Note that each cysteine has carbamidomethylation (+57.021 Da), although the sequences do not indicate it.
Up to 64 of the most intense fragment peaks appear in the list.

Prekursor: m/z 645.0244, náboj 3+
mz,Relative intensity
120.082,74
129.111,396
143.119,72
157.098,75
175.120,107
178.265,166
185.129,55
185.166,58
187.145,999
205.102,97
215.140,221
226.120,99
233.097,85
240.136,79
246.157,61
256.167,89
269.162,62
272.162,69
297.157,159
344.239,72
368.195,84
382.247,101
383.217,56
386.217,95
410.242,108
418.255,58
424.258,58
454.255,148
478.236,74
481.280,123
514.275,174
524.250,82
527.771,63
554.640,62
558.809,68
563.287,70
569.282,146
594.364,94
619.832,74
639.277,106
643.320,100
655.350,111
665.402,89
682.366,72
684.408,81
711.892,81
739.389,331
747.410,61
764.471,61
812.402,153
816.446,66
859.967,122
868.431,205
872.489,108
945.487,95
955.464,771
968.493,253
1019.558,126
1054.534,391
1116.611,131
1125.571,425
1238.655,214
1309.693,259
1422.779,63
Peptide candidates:
1. TLGPAAIALAVSEGLDAHAR | 99%
Calculated monoisotopic mass: 1932.0429 Da
Mass error: +4.4 ppm
Explained intensity: 62%
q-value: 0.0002
Source protein: Histidinol dehydrogenase (hisD, Q2KCN8)
Protein positions: 403-422
Organism: Rhizobium etli
Measured neutral mass: 1932.051 Da
Peak annotations:
y1	175.120
internal-AI	185.129
a2	187.145
b2	215.140
internal-GPA	226.120
internal-PAA	240.136
y2	246.157
internal-AAI	256.167
b3	272.162
internal-GPAA	297.157
y3	383.217
internal-PAAIA	424.258
y4	454.255
y9^2+	478.236
y10^2+	527.771
y17^3+	554.640
y11^2+	563.287
y5	569.282
y12^2+	619.832
y13^2+	655.350
y6	682.366
y14^2+	711.892
y7	739.389
y15^2+	747.410
y18^2+	859.967
y8	868.431
y9	955.464
y10	1054.534
y11	1125.571
y12	1238.655
y13	1309.693
y14	1422.779

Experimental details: Sample species: Rhizobium etli CFN 42. Conditions of this sample: strain: CFN42; material: bacteroids from root nodules; setting: symbiosis with Phaseolus vulgaris; time: 18 days post-inoculation. The enzyme used for digestion was trypsin. The peptide ions were fragmented by HCD; the mass spectrometer was LTQ.